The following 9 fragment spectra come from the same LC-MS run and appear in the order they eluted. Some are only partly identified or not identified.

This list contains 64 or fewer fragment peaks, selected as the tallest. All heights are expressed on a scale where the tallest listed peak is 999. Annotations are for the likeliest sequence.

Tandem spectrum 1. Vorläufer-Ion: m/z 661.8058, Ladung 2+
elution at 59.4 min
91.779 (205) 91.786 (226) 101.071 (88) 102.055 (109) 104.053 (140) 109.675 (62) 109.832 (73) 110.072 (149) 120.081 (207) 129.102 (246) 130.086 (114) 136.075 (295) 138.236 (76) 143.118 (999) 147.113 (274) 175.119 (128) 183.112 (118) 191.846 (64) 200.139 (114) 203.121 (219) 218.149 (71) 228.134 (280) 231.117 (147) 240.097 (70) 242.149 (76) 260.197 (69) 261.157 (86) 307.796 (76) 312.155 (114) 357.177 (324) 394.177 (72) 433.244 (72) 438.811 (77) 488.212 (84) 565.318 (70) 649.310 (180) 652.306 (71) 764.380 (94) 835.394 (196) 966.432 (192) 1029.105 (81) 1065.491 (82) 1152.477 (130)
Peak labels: 147.11 y1 +K | 218.15 y2 +A | 433.24 y4 +QS | 649.31 y6 +SE | 835.39 y7 +W | 966.43 y8 +M | 1152.48 y10 +GE | 228.13 b2 +[Carbamidomethyl]-LG | 357.18 b3 +E | 488.21 b4 +M | 129.10 y1-H2O | 130.09 y1-NH3 | 143.12 a1 | 200.14 a2 | 101.07 imm(Q) | 102.06 imm(E) | 104.05 imm(M)
Putative IDs:
  [Carbamidomethyl]-LGEMWSEQSAK	probable
Chemical formula: C56H87N15O20S
Monoisotopic mass: 1321.5973 Da
Mass error: -0.2 ppm
Bond coverage: 8 of 10
Source protein: High mobility group protein B2 (Hmgb2, P30681)
Measured neutral mass: 1321.597 Da

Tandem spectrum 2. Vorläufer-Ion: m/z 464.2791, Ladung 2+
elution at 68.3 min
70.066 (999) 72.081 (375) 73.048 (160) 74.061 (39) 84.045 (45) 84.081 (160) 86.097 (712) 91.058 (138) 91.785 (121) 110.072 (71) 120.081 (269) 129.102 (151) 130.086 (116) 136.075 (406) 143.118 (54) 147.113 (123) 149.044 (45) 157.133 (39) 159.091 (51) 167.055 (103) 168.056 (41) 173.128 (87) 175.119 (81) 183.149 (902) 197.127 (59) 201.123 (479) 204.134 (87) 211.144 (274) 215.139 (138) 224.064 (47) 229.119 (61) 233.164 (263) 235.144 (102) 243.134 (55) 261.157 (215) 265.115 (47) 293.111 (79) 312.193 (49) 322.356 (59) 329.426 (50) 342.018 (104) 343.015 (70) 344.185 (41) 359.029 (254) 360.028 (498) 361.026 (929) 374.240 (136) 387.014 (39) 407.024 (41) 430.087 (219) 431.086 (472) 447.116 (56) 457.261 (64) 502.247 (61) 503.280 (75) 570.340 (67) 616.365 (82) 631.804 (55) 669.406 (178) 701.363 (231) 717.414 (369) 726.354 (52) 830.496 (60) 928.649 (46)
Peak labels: 147.11 y1 +K | 204.13 y2 +G | 261.16 y3 +G | 374.24 y4 +L | 503.28 y5 +E | 616.37 y6 +L | 717.41 y7 +T | 830.50 y8 +I | 211.14 b2 +PI | 312.19 b3 +T | 129.10 y1-H2O | 130.09 y1-NH3 | 183.15 a2 | 70.07 imm(P) | 74.06 imm(T) | 84.05 imm(E-H2O) | 84.08 imm(K-NH3) | 86.10 imm(L/I)
Putative IDs:
  PITLELGGK	confident
Chemical formula: C42H74N10O13
Monoisotopic mass: 926.5437 Da
Mass error: -0.0 ppm
Bond coverage: 8 of 8
Measured neutral mass: 926.544 Da

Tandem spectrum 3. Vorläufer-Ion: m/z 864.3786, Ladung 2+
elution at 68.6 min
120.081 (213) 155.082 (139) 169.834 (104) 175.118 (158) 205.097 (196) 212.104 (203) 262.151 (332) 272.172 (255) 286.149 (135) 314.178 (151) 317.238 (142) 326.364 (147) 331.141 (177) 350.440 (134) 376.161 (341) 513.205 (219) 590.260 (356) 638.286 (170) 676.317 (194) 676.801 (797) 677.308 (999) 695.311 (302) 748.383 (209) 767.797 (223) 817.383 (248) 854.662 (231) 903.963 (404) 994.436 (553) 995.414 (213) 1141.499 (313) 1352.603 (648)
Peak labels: 175.12 y1 +R | 262.15 y2 +S | 638.29 y6 | 695.31 y7 +G | 994.44 y10 +GNQ | 1141.50 y11 +F | 1352.60 y14 +PGG | 676.80 y14++ | 205.10 b2 +FG | 376.16 b4 +GN | 677.31 y7-H2O | 513.21 b6-NH3 | 155.08 int(PG) | 212.10 int(NP) | 120.08 imm(F)
Putative IDs:
  FGGNPGGFGNQGGFGN[Deamidated]SR	probable
Chemical formula: C74H102N24O25
Monoisotopic mass: 1726.7448 Da
Mass error: -1.2 ppm
Bond coverage: 8 of 17
Source protein: TAR DNA-binding protein 43 (Tardbp, Q921F2)
Measured neutral mass: 1726.743 Da

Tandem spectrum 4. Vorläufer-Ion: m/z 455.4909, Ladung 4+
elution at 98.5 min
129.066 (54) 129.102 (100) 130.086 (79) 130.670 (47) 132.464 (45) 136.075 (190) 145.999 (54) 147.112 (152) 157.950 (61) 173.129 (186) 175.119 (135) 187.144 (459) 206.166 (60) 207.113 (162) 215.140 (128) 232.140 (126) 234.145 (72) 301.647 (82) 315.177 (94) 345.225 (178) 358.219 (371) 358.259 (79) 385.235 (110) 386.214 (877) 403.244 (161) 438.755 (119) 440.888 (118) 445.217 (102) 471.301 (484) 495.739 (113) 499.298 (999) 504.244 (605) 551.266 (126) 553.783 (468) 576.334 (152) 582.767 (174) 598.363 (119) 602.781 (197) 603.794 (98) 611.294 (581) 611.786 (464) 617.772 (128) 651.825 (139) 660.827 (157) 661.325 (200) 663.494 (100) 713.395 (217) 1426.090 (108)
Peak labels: 175.12 y1 +R | 232.14 y2 +G | 345.23 y3 +L | 504.24 y9++ | 553.78 y10++ +V | 611.29 y11++ +D | 660.83 y12++ +V | 315.18 b3 +RTG | 386.21 b4 +A | 499.30 b5 +I | 598.36 b6 +V | 713.40 b7 +D | 602.78 y11-NH3++ | 651.83 y12-H2O++ | 358.22 a4 | 471.30 a5 | 129.07 int(GA) | 661.33 y12++ iso1
Putative IDs:
  RTGAIVDVPVGEELLGR with a calcium ion in place of two protons (+37.947 Da); the site is not settled	probable
Source protein: ATP synthase F(1) complex subunit alpha, mitochondrial (Atp5f1a, Q03265)
Measured neutral mass: 1817.934 Da

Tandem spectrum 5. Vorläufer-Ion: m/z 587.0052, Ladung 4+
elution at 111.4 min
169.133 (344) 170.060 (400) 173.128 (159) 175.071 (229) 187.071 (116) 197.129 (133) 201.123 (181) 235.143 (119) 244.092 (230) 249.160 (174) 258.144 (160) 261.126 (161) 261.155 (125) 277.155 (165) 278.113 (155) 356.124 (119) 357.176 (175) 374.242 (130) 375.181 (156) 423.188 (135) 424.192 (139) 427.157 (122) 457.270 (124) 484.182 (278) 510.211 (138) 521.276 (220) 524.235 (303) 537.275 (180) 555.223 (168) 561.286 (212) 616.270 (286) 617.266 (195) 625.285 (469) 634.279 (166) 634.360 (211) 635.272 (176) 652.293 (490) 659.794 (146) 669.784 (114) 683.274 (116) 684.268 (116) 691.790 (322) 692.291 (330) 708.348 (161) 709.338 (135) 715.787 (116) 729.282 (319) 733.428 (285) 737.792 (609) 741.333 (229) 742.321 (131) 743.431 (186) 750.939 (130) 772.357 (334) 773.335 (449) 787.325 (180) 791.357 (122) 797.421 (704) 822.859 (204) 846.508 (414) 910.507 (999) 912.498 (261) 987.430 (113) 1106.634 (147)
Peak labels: 423.19 y3 +M[Oxidation]EK | 524.24 y4 +T | 625.29 y5 +T | 772.36 y6 +F | 691.79 y12++ | 741.33 y13++ +V | 822.86 y14++ +Y | 258.14 y2-H2O | 561.29 y5-CH4SO | 659.79 y12-CH4SO++ | 683.27 b7-H2O | 692.29 y12++ iso1
Putative IDs:
  WGEAGAEYVVESTGVFTTM[Oxidation]EK, carrying a calcium ion in place of two protons (+37.947 Da) at an undetermined site	possible
Measured neutral mass: 2343.992 Da

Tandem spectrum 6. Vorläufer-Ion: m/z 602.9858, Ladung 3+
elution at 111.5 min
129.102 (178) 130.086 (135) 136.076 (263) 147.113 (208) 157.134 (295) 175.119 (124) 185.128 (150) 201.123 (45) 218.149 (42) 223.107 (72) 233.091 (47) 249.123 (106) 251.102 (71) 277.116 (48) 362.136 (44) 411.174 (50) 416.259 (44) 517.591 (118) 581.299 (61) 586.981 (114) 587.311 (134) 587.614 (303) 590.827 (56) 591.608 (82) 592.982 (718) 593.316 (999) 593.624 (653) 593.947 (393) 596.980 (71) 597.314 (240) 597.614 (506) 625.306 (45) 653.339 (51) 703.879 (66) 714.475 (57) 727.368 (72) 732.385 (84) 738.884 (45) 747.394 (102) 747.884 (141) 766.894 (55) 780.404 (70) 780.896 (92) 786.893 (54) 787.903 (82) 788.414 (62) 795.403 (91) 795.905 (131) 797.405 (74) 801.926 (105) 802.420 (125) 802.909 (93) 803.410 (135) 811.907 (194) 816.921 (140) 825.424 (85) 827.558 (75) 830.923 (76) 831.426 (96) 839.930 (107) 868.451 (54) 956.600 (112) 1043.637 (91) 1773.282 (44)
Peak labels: 147.11 y1 +K | 218.15 y2 +A | 703.88 y13++ | 747.39 y14++ +S | 811.91 y15++ +E | 868.45 y16++ +L | 185.13 b2 +AL | 411.17 b7++ | 625.31 b11++ | 766.89 b14++ +ILG | 795.40 b15++ +G | 830.92 b16++ +A | 129.10 y1-H2O | 130.09 y1-NH3 | 201.12 y2-NH3 | 738.88 y14-NH3++ | 802.91 y15-H2O++ | 803.41 y15-NH3++ | 786.89 b15-NH3++ | 157.13 a2 | 596.98 prec-H2O+++ | 597.31 prec-NH3+++ | 795.91 b15++ iso1 | 831.43 b16++ iso1
Putative IDs:
  ALESPERPFLAILGGAK, carrying a calcium ion in place of two protons (+37.947 Da) at an undetermined site	probable
Source protein: Phosphoglycerate kinase 1 (Pgk1, P09411)
Measured neutral mass: 1805.936 Da

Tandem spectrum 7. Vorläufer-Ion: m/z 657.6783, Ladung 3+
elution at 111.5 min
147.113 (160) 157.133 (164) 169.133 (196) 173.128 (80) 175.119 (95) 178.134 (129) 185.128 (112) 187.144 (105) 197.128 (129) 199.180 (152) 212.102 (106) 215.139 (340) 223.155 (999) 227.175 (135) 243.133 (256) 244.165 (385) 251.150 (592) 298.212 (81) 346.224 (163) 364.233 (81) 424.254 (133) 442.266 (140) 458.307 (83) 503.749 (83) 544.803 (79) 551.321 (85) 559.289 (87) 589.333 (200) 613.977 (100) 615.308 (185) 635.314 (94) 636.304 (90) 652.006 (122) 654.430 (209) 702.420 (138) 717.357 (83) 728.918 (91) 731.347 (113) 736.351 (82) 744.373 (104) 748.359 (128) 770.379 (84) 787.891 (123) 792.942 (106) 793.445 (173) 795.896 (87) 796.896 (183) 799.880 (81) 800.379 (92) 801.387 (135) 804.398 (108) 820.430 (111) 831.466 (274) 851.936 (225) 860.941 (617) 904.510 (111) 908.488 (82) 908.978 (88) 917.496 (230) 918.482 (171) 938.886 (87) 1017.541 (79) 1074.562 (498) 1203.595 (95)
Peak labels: no ion series assigned
Putative IDs: unknown
Measured neutral mass: 1970.013 Da

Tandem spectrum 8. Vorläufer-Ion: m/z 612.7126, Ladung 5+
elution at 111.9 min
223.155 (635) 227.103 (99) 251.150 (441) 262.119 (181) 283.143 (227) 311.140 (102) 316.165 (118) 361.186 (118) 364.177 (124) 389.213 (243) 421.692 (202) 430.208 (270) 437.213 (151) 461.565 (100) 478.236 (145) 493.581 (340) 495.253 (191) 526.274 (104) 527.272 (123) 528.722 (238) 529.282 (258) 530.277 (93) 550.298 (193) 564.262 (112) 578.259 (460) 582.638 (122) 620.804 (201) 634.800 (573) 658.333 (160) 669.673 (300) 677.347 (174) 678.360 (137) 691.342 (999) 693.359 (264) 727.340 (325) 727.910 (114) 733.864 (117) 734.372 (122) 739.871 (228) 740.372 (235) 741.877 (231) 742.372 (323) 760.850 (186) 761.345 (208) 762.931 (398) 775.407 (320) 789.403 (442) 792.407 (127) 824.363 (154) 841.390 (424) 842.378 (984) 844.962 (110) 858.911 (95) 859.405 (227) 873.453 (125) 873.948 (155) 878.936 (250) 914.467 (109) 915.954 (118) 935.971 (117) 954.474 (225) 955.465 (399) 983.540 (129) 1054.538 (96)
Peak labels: 389.21 y4 | 526.27 y5 +H | 727.34 y8 +GGS | 364.18 y8++ | 841.39 y9 +N | 954.47 y10 +I | 527.27 y11++ +V | 741.88 y15++ | 251.15 b2 +HI | 437.21 b4 +AD | 550.30 b5 +L | 678.36 b7 +AG | 792.41 b8 +N | 528.72 b10++ +PE[Cation:Ca] | 578.26 b11++ +V | 634.80 b12++ +I | 691.34 b13++ +L | 739.87 b14++ +P | 789.40 b15++ +V | 873.45 b17++ +PA | 824.36 y9-NH3 | 223.16 a2 | 262.12 int(FN) | 316.17 int(PAF) | 361.19 int(FNV) | 430.21 int(PAFN) | 740.37 b14++ iso1 | 742.37 y15++ iso1 | 873.95 b17++ iso1
Putative IDs:
  HIADLAGNPEVILPVPAFNVINGGSHAGNK plus a calcium ion in place of two protons (+37.947 Da), site not determined	probable
Measured neutral mass: 3058.527 Da

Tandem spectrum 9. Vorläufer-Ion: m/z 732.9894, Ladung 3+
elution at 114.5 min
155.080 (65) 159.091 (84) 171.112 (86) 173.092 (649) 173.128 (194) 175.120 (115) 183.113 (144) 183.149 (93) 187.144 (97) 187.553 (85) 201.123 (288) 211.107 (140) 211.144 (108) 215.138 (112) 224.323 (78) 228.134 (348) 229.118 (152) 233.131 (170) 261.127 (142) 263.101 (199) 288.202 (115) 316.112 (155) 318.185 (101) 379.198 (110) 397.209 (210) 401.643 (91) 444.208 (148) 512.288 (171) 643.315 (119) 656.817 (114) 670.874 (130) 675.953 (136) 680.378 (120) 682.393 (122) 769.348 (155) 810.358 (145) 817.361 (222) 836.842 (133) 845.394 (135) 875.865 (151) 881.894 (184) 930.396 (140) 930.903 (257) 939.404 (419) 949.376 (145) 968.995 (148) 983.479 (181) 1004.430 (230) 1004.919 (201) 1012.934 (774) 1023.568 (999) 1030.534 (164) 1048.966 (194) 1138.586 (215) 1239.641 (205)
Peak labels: 397.21 y3 +SYK | 769.35 y6 +NEE | 983.48 y8 +TL | 817.36 y14++ | 881.89 y15++ +E | 939.40 y16++ +D | 1012.93 y17++ +F | 173.09 b2 +TA | 379.20 y3-H2O | 930.40 y16-H2O++ | 930.90 y16-NH3++ | 1004.43 y17-NH3++ | 155.08 b2-H2O | 316.11 int(DEA) | 444.21 int(DTLN)
Putative IDs:
  TAFDEAIAELDTLNEESYK with a calcium ion in place of two protons (+37.947 Da) (unlocalised)	possible
Measured neutral mass: 2195.946 Da

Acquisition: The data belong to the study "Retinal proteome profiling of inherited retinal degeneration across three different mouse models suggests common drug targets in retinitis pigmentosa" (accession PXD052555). Species sampled: Mus musculus. Conditions of this sample: material: retina; genotype: wild type; health: healthy; time: postnatal day 38; setting: dark rearing to postnatal day 28, then cyclic light rearing for 9 days; sex: male. The enzyme used for digestion was trypsin. Fragmentation by HCD; spectra measured on Q Exactive.